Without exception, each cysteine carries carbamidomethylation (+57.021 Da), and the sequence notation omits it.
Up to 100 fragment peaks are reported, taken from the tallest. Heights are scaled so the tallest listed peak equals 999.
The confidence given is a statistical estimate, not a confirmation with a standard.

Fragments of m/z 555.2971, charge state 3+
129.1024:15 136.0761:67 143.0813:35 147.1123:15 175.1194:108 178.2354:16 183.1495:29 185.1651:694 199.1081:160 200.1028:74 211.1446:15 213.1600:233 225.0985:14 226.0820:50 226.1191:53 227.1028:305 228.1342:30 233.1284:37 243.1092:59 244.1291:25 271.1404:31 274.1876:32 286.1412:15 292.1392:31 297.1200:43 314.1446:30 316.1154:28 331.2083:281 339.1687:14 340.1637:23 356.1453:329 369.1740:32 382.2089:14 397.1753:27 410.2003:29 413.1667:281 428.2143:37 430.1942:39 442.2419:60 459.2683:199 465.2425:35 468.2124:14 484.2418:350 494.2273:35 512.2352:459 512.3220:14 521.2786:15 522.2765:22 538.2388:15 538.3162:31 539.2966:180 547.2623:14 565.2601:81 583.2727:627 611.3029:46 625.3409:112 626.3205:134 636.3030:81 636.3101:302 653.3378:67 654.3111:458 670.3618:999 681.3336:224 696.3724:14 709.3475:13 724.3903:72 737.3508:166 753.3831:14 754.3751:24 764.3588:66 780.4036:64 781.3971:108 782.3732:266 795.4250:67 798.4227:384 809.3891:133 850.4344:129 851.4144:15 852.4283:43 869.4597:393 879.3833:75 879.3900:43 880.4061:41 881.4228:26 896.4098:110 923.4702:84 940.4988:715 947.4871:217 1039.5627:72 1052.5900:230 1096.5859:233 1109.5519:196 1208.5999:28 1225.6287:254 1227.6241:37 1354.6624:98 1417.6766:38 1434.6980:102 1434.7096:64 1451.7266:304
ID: VIPEEGVAAQNPQGVR [0.99]
Modified residues: none | Molecular formula: C71H118N22O24 | Precursor error: +0.3 ppm | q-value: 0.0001 | Organism: Trichoplusia ni
Fragment matches: 143.0813 int AA; 175.1194 y1; 183.1495 int IP-CO; 185.1651 a2; 199.1081 int PE-CO; 200.1028 int AQ; 211.1446 int IP; 213.1600 b2; 226.1191 int PQ; 227.1028 int PE; 228.1342 int GVA; 243.1092 int QN; 271.1404 int AAQ; 274.1876 y2; 286.1412 int EGV; 314.1446 int AQN; 316.1154 int EEG; 331.2083 y3; 340.1637 int QNP; 356.1453 int PEE; 382.2089 int PQGV; 413.1667 int PEEG; 442.2419 y4-NH3; 459.2683 y4; 512.2352 int PEEGV; 522.2765 y15+++; 539.2966 y5-NH3; 583.2727 int PEEGVA; 653.3378 y6-NH3; 670.3618 y6; 724.3903 b7; 781.3971 y7-NH3; 795.4250 b8; 798.4227 y7; 852.4283 y8-NH3; 869.4597 y8; 923.4702 y9-NH3; 940.4988 y9; 1039.5627 y10; 1096.5859 y11; 1208.5999 y12-NH3; 1225.6287 y12; 1354.6624 y13; 1434.6980 y14-NH3; 1451.7266 y14

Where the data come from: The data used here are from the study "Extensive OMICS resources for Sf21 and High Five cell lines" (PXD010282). The study's record names Spodoptera frugiperda and Trichoplusia ni. The sample: strain: High Five; material: cells; extract: tryptic peptides, high pH reversed-phase prefractionated; method: MaxQuant Andromeda peak list, HCD FTMS. The peptides result from digestion with trypsin. Multiply charged fragments may be listed at their singly charged m/z, since the data were charge-deconvoluted.